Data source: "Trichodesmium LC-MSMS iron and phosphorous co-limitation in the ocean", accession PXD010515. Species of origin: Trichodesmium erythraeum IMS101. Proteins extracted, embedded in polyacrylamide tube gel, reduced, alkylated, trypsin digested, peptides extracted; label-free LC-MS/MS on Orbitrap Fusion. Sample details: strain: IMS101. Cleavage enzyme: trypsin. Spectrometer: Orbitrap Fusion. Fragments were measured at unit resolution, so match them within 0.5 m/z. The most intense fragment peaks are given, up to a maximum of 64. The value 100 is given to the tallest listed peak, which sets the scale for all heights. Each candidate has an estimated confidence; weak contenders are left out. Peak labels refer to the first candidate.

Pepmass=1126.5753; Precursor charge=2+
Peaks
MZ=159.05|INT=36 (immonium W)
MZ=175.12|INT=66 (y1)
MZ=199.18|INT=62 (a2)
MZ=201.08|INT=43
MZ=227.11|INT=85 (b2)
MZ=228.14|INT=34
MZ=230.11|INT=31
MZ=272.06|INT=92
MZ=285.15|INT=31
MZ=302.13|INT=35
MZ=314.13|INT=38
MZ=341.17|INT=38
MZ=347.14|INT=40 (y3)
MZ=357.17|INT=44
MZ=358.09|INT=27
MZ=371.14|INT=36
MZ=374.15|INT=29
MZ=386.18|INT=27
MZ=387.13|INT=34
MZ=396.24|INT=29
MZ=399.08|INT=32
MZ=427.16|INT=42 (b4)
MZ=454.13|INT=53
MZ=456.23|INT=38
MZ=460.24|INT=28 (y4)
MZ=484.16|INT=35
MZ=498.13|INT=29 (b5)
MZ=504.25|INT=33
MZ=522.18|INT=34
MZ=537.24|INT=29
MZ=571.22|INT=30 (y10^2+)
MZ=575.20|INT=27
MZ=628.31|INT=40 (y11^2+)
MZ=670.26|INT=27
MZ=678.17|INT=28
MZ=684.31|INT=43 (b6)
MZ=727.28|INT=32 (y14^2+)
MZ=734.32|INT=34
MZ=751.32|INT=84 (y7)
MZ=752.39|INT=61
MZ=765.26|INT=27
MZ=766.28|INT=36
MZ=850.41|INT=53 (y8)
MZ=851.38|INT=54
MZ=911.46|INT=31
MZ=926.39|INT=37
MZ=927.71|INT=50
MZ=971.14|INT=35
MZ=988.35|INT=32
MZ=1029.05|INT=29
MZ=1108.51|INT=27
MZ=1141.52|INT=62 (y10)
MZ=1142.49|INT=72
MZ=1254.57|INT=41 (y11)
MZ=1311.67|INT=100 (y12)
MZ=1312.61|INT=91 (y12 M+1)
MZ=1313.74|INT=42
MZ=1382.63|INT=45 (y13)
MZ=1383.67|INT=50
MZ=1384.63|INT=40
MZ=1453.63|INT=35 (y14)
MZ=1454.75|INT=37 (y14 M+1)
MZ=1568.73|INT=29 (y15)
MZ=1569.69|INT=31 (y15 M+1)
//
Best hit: IIAEAWDAAGLYQVGSFIGDR [almost certain, 99%]
Mods: none
Elemental formula: C103H154N26O31
Monoisotopic mass: 2251.1273 Da
Precursor error: +3.9 ppm
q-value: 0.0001
Order not fixed by the main ion series: A3-E4, Y12-Q13, G15-F17, G19-D20